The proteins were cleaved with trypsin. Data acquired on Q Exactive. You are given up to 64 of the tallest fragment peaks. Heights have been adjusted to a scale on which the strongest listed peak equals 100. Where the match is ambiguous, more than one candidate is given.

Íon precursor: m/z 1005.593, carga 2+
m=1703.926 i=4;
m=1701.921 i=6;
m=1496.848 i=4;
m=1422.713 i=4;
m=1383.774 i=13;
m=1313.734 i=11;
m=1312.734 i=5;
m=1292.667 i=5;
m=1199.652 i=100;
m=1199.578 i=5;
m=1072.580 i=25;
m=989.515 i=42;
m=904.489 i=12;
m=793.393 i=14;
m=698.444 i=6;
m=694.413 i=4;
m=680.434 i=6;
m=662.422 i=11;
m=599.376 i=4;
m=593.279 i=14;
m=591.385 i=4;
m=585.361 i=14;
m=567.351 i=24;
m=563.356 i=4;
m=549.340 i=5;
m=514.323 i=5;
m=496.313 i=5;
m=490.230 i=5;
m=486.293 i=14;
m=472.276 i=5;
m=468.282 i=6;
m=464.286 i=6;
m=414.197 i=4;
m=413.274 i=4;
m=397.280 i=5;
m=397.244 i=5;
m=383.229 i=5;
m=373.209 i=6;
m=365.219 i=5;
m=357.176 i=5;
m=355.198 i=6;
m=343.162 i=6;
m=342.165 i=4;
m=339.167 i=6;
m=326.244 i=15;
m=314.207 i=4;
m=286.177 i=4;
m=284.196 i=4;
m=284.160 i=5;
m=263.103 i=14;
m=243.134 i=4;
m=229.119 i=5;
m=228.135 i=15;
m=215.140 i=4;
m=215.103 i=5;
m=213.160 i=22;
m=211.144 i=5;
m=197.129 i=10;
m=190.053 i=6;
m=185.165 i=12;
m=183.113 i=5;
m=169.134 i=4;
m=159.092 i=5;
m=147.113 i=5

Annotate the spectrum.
[(147.113, "y1"), (169.134, "PV-CO internal"), (185.165, "a2"), (197.129, "PV internal"), (211.144, "IP internal"), (213.160, "b2"), (215.140, "TL internal"), (284.160, "PVS internal"), (286.177, "TLA internal"), (314.207, "LLS internal"), (326.244, "b3"), (373.209, "STLA internal"), (397.244, "IPVS internal"), (413.274, "b4"), (496.313, "b5-H2O"), (514.323, "b5"), (593.279, "y5"), (680.434, "b7-H2O"), (698.444, "b7"), (793.393, "y7"), (989.515, "y9"), (1199.652, "y11"), (1312.734, "y12"), (1383.774, "y13"), (1496.848, "y14")]

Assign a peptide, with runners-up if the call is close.
VLLSTLAIPIPVSLSETEK
Posterior probability: 99%

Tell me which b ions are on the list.
b2, b3, b4, b5 and b7.